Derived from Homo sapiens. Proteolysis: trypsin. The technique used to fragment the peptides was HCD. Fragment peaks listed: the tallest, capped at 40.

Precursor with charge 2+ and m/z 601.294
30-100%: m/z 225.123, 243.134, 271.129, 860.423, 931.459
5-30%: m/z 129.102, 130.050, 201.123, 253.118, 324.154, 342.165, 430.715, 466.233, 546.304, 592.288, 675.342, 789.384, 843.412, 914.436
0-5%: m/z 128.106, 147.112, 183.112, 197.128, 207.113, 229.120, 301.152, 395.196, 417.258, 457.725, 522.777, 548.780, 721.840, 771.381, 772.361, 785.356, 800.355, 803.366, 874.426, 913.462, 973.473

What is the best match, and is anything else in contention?
[+42.0106]-DIAANEENRK
Confidence: 99%

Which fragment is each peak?
y8+: 931.459
a2+: 243.134
b2+: 271.129
y7+: 860.423
y6+: 789.384
b2-H2O+: 253.118
b3+: 342.165
y8++: 466.233
y8-NH3+: 914.436
parent-H2O++: 592.288
y5+: 675.342
y4+: 546.304
y7++: 430.715
y1-H2O+: 129.102
a1+: 130.050
b3-H2O+: 324.154
y9++: 522.777
y6-NH3+: 772.361
y3+: 417.258
y6++: 395.196
y8-NH3++: 457.725
y6-H2O+: 771.381
y1+: 147.112

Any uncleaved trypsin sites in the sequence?
The count is 1, after R9.

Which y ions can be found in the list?
y1, y3, y4, y5, y6, y7, y8 and y9.